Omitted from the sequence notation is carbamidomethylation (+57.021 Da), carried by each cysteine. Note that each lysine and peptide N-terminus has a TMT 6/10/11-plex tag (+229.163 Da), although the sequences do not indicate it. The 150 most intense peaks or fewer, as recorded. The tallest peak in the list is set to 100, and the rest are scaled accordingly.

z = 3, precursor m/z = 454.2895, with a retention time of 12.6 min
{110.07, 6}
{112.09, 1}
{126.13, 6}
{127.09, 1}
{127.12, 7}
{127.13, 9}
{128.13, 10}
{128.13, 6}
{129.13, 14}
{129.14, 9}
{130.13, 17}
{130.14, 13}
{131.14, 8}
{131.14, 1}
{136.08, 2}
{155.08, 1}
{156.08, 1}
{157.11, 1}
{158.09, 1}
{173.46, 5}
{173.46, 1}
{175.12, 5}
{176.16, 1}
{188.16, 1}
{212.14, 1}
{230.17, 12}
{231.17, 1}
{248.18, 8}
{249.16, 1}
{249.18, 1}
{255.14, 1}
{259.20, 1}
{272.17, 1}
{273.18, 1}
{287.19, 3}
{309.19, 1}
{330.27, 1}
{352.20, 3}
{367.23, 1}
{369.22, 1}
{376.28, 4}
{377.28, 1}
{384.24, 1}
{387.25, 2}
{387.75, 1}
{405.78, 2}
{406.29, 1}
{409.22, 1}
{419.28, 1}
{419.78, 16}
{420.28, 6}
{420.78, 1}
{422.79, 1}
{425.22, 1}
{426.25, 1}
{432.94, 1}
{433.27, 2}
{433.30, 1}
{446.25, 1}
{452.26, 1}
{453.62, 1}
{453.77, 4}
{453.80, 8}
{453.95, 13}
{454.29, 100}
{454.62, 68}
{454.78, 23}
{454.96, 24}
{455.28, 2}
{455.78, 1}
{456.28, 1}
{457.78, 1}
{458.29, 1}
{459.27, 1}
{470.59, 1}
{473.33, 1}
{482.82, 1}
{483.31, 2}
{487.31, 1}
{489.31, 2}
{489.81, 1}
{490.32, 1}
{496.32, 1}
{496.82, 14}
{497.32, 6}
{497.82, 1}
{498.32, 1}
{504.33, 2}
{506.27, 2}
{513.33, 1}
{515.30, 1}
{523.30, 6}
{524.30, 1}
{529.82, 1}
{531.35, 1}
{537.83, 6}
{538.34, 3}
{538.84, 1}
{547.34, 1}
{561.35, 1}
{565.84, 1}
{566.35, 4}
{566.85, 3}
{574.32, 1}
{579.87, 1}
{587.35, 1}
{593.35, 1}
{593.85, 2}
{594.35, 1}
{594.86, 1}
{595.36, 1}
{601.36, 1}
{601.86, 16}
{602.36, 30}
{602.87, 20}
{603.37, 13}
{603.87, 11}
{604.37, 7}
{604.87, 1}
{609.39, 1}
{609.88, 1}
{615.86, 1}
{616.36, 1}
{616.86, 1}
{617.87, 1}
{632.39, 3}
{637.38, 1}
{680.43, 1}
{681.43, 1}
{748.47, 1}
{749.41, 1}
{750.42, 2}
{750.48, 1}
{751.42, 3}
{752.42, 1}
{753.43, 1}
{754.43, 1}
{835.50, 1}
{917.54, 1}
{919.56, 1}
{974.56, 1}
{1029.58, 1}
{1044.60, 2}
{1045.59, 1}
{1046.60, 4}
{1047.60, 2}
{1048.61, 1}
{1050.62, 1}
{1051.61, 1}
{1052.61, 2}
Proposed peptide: GPPKPGPPR (confidence 99%)
Elemental formula: C57[13C]8H107N15[15N]2O14
Cleavages seen: 7 of 8
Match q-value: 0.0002
Protein's organism: Homo sapiens
Precursor neutral mass: 1359.847 Da
Peak labels: 454.29 is precursor(3+), 454.62 is precursor(3+)+i, 454.96 is precursor(3+)+2i, 130.13 is reporter ion, 419.78 is b(4)(2+), 496.82 is b(6)(2+), 129.13 is reporter ion, 130.14 is reporter ion, 230.17 is cleaved tag, 128.13 is reporter ion, 129.14 is reporter ion, 127.13 is reporter ion, 131.14 is reporter ion, 127.12 is reporter ion, 497.32 is b(6)(2+)+i, 523.30 is y(5), 420.28 is b(4)(2+)+i, 126.13 is reporter ion, 537.83 is y(8)(2+), 128.13 is reporter ion, 175.12 is y(1), 538.34 is y(8)(2+)+i, 287.19 is b(1), 352.20 is y(3)-NH3, 506.27 is y(5)-NH3, 489.31 is y(7)(2+), 524.30 is y(5)+i, 255.14 is y(2)-NH3, 498.32 is b(6)(2+)+3i, 112.09 is immonium R-NH3, 369.22 is y(3), 259.20 is a(1), 272.17 is y(2), 231.17 is cleaved tag+i, 158.09 is y(1)-NH3, 497.82 is b(6)(2+)+2i, 538.84 is y(8)(2+)+2i, 426.25 is y(4), 409.22 is y(4)-NH3, 489.81 is y(7)(2+)+i, 420.78 is b(4)(2+)+2i, 609.39 is PKPG internal, 131.14 is reporter ion, 384.24 is b(2), 157.11 is y(1)-H2O

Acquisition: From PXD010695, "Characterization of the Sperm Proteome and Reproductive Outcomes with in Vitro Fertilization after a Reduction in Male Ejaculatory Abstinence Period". The material is from Homo sapiens. Experimental condition: material: sperm from semen; clinical group: normal. Digest: trypsin. Tandem mass spectra were obtained on Orbitrap Fusion by means of HCD fragmentation.